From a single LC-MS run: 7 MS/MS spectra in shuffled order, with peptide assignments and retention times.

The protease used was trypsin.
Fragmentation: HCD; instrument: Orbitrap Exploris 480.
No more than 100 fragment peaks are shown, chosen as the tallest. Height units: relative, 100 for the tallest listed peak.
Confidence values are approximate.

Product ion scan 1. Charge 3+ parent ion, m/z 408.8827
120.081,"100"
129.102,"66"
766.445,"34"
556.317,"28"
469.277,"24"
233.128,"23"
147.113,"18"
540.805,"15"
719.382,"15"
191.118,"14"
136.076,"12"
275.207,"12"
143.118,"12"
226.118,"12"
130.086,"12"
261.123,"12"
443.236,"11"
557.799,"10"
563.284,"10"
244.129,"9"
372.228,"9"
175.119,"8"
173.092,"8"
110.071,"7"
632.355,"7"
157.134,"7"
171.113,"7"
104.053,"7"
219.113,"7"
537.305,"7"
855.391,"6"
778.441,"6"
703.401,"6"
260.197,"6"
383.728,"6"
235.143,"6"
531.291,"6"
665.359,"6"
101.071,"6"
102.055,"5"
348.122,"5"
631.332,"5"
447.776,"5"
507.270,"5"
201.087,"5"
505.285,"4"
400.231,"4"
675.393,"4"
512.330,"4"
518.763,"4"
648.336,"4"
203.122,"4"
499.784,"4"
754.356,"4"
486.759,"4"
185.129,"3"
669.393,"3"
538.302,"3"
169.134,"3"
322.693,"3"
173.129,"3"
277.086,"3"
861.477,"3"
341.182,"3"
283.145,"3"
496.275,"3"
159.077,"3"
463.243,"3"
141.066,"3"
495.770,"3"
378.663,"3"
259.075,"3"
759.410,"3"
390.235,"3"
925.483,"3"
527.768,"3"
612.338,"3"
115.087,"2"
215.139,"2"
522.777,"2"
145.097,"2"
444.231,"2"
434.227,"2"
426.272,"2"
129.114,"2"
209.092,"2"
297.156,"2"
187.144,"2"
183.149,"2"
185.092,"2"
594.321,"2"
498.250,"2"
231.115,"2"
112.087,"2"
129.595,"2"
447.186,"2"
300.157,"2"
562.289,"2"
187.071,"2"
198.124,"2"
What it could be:
  VAEM[+15.9949]IQFDKK (0.99)
Labelled peaks:
m/z 147.113: y1
m/z 275.207: y2
m/z 390.235: y3
m/z 537.305: y4
m/z 665.359: y5
m/z 778.441: y6
m/z 925.483: y7
m/z 463.243: y7++
m/z 527.768: y8++
m/z 563.284: y9++
m/z 171.113: b2
m/z 300.157: b3
m/z 447.186: b4
m/z 129.102: y1-H2O
m/z 130.086: y1-NH3
m/z 129.595: y2-NH3++
m/z 372.228: y3-H2O
m/z 648.336: y5-NH3
m/z 861.477: y7-CH4SO
m/z 495.770: y8-CH4SO++
m/z 518.763: y8-H2O++
m/z 496.275: b5-CH4SO
m/z 143.118: a2
m/z 348.122: internal AEM[+15.9949]
m/z 101.071: imm. Q
m/z 102.055: imm. E
m/z 104.053: imm. M
m/z 120.081: imm. F
Retention time: 41.8 min

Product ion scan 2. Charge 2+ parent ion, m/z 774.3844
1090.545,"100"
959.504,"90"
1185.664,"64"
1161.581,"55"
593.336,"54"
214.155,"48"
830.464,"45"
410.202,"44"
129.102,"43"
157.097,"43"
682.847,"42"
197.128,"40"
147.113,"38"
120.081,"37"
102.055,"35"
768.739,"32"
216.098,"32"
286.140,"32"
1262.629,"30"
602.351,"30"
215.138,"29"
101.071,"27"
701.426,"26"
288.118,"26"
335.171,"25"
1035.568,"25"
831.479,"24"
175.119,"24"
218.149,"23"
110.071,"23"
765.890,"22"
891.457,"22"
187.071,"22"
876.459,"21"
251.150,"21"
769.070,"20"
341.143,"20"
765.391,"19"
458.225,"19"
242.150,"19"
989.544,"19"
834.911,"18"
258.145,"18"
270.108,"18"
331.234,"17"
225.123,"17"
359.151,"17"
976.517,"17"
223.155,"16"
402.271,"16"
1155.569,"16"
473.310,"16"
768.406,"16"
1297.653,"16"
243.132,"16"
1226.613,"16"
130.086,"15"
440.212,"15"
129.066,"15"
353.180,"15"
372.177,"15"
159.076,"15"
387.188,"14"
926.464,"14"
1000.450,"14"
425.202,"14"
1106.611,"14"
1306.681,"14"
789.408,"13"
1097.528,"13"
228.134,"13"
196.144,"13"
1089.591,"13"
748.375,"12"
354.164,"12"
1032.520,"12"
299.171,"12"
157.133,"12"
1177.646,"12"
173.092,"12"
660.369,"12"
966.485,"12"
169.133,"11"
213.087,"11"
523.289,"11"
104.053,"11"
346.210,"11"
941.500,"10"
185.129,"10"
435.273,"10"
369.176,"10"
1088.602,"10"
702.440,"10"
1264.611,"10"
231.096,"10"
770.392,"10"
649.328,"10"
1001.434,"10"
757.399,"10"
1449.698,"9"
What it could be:
  VGETAMEEVEAALAK (0.99)
Labelled peaks:
m/z 147.113: y1
m/z 218.149: y2
m/z 331.234: y3
m/z 402.271: y4
m/z 473.310: y5
m/z 602.351: y6
m/z 701.426: y7
m/z 830.464: y8
m/z 959.504: y9
m/z 1090.545: y10
m/z 1161.581: y11
m/z 1262.629: y12
m/z 157.097: b2
m/z 286.140: b3
m/z 387.188: b4
m/z 458.225: b5
m/z 130.086: y1-NH3
m/z 941.500: y9-H2O
m/z 369.176: b4-H2O
m/z 440.212: b5-H2O
m/z 129.102: a2
m/z 258.145: a3
m/z 270.108: internal GET-H2O
m/z 288.118: internal GET
m/z 102.055: imm. E
m/z 104.053: imm. M
Looks chimeric with: EIEAAGYELALLEK (2+, m/z 774.91): b2 243.132, b3 372.177, y9 1035.568, y10 1106.611, y11 1177.646, y12 1306.681
Retention time: 90.7 min

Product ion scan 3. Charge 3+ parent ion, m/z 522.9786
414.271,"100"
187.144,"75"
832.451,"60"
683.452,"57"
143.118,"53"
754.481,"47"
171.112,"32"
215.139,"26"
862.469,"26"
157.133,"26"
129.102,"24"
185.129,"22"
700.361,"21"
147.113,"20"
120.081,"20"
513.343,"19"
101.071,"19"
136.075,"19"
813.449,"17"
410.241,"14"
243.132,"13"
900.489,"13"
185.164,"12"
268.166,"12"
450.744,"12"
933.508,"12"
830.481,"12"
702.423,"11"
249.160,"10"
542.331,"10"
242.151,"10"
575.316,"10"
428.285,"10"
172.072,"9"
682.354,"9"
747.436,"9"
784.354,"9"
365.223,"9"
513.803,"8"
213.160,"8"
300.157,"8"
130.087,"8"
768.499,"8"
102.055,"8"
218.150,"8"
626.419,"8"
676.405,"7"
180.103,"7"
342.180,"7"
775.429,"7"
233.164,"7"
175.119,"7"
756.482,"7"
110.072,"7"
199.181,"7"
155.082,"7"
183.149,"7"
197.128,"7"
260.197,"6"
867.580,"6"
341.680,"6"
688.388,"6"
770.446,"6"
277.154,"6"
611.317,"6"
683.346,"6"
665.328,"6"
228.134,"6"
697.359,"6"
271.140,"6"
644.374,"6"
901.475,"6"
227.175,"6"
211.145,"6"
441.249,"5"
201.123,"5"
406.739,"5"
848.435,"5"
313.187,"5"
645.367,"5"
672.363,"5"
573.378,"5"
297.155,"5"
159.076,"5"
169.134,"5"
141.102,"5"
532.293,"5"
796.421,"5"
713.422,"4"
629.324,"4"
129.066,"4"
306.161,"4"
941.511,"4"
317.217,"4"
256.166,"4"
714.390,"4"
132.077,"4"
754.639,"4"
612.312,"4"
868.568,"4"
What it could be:
  AVGNVTSALAGLVPGLK (0.99)
Labelled peaks:
m/z 147.113: y1
m/z 260.197: y2
m/z 317.217: y3
m/z 414.271: y4
m/z 513.343: y5
m/z 626.419: y6
m/z 683.452: y7
m/z 754.481: y8
m/z 867.580: y9
m/z 171.112: b2
m/z 228.134: b3
m/z 342.180: b4
m/z 441.249: b5
m/z 629.324: b7
m/z 700.361: b8
m/z 813.449: b9
m/z 941.511: b11
m/z 129.102: y1-H2O
m/z 130.087: y1-NH3
m/z 611.317: b7-H2O
m/z 682.354: b8-H2O
m/z 683.346: b8-NH3
m/z 796.421: b9-NH3
m/z 143.118: a2
m/z 672.363: a8
m/z 242.151: internal LAG
m/z 256.166: internal ALA
m/z 268.166: internal PGL
m/z 271.140: internal VGN
m/z 313.187: internal ALAG
Retention time: 103.1 min

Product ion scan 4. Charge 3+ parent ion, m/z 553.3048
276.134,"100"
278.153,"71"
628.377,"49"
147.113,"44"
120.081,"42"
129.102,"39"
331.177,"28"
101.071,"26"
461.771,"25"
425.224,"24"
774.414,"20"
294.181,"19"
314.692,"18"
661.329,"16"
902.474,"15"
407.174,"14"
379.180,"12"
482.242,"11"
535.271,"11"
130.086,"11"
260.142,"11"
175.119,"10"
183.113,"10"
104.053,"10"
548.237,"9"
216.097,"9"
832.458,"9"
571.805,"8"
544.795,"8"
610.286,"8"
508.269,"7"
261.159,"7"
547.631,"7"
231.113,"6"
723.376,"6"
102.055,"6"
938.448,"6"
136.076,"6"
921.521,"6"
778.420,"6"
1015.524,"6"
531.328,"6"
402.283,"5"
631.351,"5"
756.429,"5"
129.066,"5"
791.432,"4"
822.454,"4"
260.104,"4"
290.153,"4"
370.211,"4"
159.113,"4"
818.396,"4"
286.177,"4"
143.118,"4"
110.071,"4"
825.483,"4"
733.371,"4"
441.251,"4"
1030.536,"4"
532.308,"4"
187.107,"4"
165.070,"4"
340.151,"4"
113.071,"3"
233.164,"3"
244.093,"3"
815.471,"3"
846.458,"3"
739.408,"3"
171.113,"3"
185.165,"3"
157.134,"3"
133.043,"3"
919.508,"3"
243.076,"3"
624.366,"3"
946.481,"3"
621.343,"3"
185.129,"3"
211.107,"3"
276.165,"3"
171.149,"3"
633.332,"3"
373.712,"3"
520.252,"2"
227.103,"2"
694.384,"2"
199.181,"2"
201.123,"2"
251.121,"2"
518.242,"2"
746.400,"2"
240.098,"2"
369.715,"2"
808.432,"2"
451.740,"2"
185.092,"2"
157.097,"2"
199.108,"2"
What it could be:
  [-17.0265]-QVEAHLLQQPEVKR (0.99)
Labelled peaks:
m/z 175.119: y1
m/z 402.283: y3
m/z 531.328: y4
m/z 628.377: y5
m/z 314.692: y5++
m/z 756.429: y6
m/z 624.366: y10++
m/z 211.107: b2
m/z 340.151: b3
m/z 661.329: b6
m/z 774.414: b7
m/z 902.474: b8
m/z 451.740: b8++
m/z 1030.536: b9
m/z 739.408: y6-NH3
m/z 369.715: y6-H2O++
m/z 370.211: y6-NH3++
m/z 183.113: a2
m/z 633.332: a6
m/z 547.631: p-NH3+++
m/z 101.071: imm. Q
m/z 102.055: imm. E
m/z 110.071: imm. H
Retention time: 56.7 min

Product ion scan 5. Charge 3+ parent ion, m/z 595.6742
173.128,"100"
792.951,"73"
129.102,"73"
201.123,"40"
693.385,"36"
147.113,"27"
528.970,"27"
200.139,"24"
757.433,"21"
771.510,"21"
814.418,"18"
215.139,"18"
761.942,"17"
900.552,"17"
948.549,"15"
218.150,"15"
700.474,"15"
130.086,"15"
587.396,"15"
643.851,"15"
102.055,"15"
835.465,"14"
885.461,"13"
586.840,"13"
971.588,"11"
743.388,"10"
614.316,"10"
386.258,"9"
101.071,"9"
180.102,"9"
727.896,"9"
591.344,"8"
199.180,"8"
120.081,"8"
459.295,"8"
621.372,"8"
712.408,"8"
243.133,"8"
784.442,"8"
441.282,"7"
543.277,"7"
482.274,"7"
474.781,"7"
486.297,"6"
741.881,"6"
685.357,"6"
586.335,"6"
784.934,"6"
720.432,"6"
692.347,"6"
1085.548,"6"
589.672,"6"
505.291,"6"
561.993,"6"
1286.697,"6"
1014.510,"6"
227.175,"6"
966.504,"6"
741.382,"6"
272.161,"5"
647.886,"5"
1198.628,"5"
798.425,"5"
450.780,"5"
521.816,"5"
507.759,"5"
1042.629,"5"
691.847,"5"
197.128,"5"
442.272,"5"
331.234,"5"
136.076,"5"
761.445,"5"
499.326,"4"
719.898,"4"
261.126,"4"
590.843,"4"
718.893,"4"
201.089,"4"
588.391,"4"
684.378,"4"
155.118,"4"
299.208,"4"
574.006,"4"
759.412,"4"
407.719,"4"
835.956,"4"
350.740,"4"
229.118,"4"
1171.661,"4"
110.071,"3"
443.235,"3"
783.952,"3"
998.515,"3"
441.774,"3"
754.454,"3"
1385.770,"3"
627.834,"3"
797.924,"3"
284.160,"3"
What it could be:
  TVAKVDEAAEALKQIAK (0.99)
Labelled peaks:
m/z 147.113: y1
m/z 218.150: y2
m/z 331.234: y3
m/z 459.295: y4
m/z 700.474: y6
m/z 350.740: y6++
m/z 771.510: y7
m/z 386.258: y7++
m/z 900.552: y8
m/z 450.780: y8++
m/z 971.588: y9
m/z 486.297: y9++
m/z 1042.629: y10
m/z 521.816: y10++
m/z 1171.661: y11
m/z 586.335: y11++
m/z 1286.697: y12
m/z 643.851: y12++
m/z 1385.770: y13
m/z 693.385: y13++
m/z 757.433: y14++
m/z 505.291: y14+++
m/z 792.951: y15++
m/z 528.970: y15+++
m/z 561.993: y16+++
m/z 201.123: b2
m/z 272.161: b3
m/z 499.326: b5
m/z 743.388: b7
m/z 407.719: b8++
m/z 885.461: b9
m/z 443.235: b9++
m/z 1014.510: b10
m/z 507.759: b10++
m/z 1085.548: b11
m/z 543.277: b11++
m/z 1198.628: b12
m/z 727.896: b14++
m/z 784.442: b15++
m/z 129.102: y1-H2O
m/z 130.086: y1-NH3
m/z 200.139: y2-H2O
m/z 441.282: y4-H2O
m/z 441.774: y8-H2O++
m/z 684.378: y13-H2O++
m/z 783.952: y15-H2O++
m/z 718.893: b14-H2O++
m/z 173.128: a2
m/z 589.672: p-H2O+++
m/z 201.089: internal EA
m/z 299.208: internal VAK
m/z 101.071: imm. Q
m/z 102.055: imm. E
Retention time: 62.8 min

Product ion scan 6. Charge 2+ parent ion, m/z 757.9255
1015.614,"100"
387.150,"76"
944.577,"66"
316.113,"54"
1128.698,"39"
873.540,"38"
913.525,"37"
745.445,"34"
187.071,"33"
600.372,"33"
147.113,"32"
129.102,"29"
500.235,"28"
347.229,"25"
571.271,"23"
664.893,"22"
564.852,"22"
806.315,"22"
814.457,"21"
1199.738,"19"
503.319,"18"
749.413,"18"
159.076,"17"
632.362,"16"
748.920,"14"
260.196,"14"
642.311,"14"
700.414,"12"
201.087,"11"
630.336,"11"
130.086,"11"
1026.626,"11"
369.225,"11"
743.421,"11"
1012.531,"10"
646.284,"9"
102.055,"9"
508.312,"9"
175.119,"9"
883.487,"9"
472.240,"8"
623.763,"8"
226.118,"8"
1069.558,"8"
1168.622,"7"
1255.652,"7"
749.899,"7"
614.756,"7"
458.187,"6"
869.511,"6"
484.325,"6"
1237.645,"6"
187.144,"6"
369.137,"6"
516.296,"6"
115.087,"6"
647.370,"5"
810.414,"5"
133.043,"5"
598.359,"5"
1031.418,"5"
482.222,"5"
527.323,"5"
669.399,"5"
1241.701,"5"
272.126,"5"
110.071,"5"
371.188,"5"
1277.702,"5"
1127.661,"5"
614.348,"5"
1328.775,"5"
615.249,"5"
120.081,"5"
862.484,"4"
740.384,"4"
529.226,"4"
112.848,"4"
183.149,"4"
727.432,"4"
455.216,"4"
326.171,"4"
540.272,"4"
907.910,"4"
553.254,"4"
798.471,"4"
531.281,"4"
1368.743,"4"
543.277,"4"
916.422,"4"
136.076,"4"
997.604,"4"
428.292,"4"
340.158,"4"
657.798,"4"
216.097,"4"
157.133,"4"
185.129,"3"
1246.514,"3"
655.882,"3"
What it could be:
  DAEALAAKLEGVSLK (0.99)
Labelled peaks:
m/z 147.113: y1
m/z 260.196: y2
m/z 347.229: y3
m/z 503.319: y5
m/z 632.362: y6
m/z 745.445: y7
m/z 873.540: y8
m/z 944.577: y9
m/z 1015.614: y10
m/z 508.312: y10++
m/z 1128.698: y11
m/z 564.852: y11++
m/z 1199.738: y12
m/z 600.372: y12++
m/z 1328.775: y13
m/z 664.893: y13++
m/z 700.414: y14++
m/z 187.071: b2
m/z 316.113: b3
m/z 387.150: b4
m/z 500.235: b5
m/z 571.271: b6
m/z 642.311: b7
m/z 883.487: b9
m/z 1012.531: b10
m/z 1069.558: b11
m/z 1168.622: b12
m/z 1255.652: b13
m/z 1368.743: b14
m/z 129.102: y1-H2O
m/z 130.086: y1-NH3
m/z 614.348: y6-H2O
m/z 727.432: y7-H2O
m/z 997.604: y10-H2O
m/z 655.882: y13-H2O++
m/z 369.137: b4-H2O
m/z 482.222: b5-H2O
m/z 1237.645: b13-H2O
m/z 159.076: a2
m/z 472.240: a5
m/z 543.277: a6
m/z 748.920: p-H2O++
m/z 749.413: p-NH3++
m/z 157.133: internal AL-CO
m/z 185.129: internal AL
m/z 201.087: internal AE
m/z 272.126: internal AEA
m/z 102.055: imm. E
Looks chimeric with: KC[+57.0215]EEVC[+57.0215]PQNTIVALNFPPR (3+, m/z 758.04): y1 175.119, y3 369.225, y4 516.296, y5 630.336, b5 646.284, y6 743.421, b6 806.315, y7 814.457, y8 913.525, y10 1127.661, y11 1241.701, b10 1246.514
Retention time: 78.9 min

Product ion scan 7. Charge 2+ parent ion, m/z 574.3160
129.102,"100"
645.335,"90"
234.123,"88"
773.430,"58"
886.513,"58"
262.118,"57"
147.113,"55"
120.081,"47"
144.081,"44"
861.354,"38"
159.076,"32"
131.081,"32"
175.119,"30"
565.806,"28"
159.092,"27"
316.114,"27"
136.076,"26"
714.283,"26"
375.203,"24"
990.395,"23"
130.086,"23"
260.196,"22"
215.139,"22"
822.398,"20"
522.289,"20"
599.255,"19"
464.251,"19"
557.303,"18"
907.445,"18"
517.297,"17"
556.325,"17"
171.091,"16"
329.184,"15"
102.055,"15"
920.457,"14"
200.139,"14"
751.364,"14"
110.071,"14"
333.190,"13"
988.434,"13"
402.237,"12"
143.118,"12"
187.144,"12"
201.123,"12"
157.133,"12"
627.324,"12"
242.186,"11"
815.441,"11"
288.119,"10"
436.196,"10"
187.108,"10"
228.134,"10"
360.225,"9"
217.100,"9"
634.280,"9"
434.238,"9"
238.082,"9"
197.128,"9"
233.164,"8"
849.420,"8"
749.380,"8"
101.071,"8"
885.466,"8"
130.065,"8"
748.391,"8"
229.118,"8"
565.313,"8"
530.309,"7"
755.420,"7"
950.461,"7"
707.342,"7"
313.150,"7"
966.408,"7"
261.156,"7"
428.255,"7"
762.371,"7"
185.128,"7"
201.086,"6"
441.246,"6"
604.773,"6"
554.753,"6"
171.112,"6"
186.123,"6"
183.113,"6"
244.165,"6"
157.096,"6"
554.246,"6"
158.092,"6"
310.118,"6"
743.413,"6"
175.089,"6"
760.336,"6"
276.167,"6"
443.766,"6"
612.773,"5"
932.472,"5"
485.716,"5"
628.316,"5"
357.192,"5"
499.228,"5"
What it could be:
  NFIKPNTWK (0.99)
Labelled peaks:
m/z 147.113: y1
m/z 333.190: y2
m/z 434.238: y3
m/z 645.335: y5
m/z 773.430: y6
m/z 886.513: y7
m/z 443.766: y7++
m/z 517.297: y8++
m/z 262.118: b2
m/z 375.203: b3
m/z 815.441: b7
m/z 129.102: y1-H2O
m/z 130.086: y1-NH3
m/z 627.324: y5-H2O
m/z 628.316: y5-NH3
m/z 755.420: y6-H2O
m/z 357.192: b3-H2O
m/z 234.123: a2
m/z 565.313: p-H2O++
m/z 565.806: p-NH3++
m/z 313.150: internal PNT
m/z 441.246: internal KPNT
m/z 499.228: internal PNTW
m/z 120.081: imm. F
m/z 159.092: imm. W
Looks chimeric with: SAEFDYC[+57.0215]TR (2+, m/z 574.74): b2 159.076, y1 175.119, y2 276.167, b3 288.119, y3 436.196, y5 714.283, y6 861.354, y7 990.395
Retention time: 47.8 min